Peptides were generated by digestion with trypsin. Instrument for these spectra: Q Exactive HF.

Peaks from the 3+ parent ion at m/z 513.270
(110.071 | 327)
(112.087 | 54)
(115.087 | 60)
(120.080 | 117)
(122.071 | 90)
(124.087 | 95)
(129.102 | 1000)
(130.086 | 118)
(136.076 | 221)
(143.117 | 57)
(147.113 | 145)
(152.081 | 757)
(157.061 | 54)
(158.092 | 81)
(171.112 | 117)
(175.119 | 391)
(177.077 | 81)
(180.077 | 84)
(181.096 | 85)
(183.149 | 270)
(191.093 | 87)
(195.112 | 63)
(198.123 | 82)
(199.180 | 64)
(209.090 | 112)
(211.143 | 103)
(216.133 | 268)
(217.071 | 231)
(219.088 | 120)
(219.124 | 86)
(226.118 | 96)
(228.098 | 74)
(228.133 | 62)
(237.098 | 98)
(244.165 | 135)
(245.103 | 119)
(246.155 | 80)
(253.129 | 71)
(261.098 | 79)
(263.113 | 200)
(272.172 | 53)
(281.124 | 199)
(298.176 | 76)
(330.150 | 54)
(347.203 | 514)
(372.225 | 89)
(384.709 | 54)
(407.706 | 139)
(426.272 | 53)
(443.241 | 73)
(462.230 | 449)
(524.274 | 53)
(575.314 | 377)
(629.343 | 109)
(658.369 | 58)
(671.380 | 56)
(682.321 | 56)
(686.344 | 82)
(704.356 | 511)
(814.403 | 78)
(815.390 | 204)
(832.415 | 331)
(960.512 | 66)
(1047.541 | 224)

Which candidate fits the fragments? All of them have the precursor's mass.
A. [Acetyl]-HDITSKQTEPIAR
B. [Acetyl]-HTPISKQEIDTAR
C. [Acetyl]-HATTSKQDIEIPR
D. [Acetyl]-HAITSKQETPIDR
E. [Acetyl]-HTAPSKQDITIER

Choose B, [Acetyl]-HTPISKQEIDTAR. How many b and y ions match? 3 for A, 13 for B, 3 for C, 2 for D and 4 for E.

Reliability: highly likely
Peaks accounted for:
110.071: immonium H
112.087: immonium R-NH3
152.081: a1
158.092: y1-NH3
175.119: y1
180.077: b1
183.149: int(PI-CO)
198.123: int(SK-H2O)
211.143: int(PI)
216.133: int(SK)
246.155: y2
253.129: a2
263.113: b2-H2O
281.124: b2
298.176: int(PIS)
347.203: y3
407.706: y7-H2O 2+
426.272: int(PISK)
462.230: y4
524.274: y9 2+
575.314: y5
629.343: y11 2+
686.344: y6-H2O
704.356: y6
814.403: y7-H2O
815.390: y7-NH3
832.415: y7
960.512: y8
1047.541: y9